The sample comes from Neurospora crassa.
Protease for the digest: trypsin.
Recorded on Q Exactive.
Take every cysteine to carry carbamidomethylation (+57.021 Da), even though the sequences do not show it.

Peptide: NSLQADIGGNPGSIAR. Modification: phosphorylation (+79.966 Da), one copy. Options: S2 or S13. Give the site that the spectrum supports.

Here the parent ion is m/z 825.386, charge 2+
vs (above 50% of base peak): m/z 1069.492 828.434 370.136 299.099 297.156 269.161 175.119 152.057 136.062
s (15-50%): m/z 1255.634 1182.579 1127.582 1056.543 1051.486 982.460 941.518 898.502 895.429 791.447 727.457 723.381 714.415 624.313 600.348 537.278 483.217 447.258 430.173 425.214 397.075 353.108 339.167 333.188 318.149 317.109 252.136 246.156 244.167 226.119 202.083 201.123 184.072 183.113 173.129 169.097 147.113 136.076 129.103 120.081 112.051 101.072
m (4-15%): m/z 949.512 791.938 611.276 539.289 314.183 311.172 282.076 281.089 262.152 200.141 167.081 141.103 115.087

y6+ at 600.348, y9+ at 828.434 and y10+ at 941.518: consistent with S2, not with S13. Site: S2. Peptide: NS[+79.9663]LQADIGGNPGSIAR.

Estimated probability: 0.99
Interpreted peaks: imm. Q 101.072 | y1+ 175.119 | b2-H3PO4+ 184.072 | y2+ 246.156 | b3-H3PO4+ 297.156 | b4-H3PO4+ 425.214 | y6+ 600.348 | b6-H3PO4+ 611.276 | y9+ 828.434 | y10+ 941.518 | y11+ 1056.543 | y12+ 1127.582 | y13+ 1255.634